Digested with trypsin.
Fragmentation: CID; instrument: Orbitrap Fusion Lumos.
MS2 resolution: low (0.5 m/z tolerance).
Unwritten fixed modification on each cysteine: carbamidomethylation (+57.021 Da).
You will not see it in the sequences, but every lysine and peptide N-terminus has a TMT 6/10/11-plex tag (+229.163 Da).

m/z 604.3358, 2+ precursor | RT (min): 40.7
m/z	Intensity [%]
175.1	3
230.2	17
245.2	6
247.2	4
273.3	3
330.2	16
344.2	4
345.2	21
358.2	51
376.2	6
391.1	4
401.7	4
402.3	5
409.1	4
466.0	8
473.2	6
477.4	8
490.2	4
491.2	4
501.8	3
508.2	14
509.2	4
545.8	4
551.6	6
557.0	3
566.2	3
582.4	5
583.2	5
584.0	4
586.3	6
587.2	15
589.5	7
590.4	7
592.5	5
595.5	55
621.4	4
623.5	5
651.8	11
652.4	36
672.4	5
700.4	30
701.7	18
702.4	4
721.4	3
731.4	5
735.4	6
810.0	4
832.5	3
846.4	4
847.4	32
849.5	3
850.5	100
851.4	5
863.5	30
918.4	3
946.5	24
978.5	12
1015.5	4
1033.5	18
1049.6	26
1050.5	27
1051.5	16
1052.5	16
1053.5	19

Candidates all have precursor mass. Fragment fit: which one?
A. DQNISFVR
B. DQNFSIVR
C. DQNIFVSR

Answer: C (DQNIFVSR). Matched b and y ions per candidate: 10 for A, 8 for B and 12 for C.

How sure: confident, 99%
Identified fragments: parent-H2O^2+ = 595.5, b5 = 847.4, y7 = 863.5, b4 = 700.4, b6 = 946.5, b1 = 345.2, b7 = 1033.5, b3 = 587.2, y4 = 508.2, y6 = 735.4, b2 = 473.2, y2-NH3 = 245.2, a4 = 672.4, y4 isotope = 509.2, y4-NH3 = 491.2, y3-NH3 = 344.2, b7-H2O = 1015.5, y7-NH3 = 846.4, y5 = 621.4, y4-H2O = 490.2, y1 = 175.1